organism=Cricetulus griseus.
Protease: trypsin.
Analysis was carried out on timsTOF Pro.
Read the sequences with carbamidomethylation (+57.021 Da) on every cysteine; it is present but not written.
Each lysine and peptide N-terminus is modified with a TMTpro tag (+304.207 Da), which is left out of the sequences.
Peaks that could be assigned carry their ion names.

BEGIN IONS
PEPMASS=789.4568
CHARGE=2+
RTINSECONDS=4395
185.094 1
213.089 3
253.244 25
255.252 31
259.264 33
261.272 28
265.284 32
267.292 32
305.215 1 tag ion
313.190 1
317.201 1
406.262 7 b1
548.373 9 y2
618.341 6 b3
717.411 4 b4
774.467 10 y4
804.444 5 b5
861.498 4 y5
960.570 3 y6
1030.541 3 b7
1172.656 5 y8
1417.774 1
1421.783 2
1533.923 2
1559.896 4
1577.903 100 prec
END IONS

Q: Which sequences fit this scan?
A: TPDVSPEPK, confident, 99%

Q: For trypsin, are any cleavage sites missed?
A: No site was missed.

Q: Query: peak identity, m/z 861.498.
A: m/z 861.498 is labelled y5, which refers to the last 5 residues (SPEPK), charge 1+.

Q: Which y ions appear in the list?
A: y2, y4, y5, y6 and y8.

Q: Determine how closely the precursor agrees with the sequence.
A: The theoretical m/z is 789.4552, which gives an error of +2.1 ppm.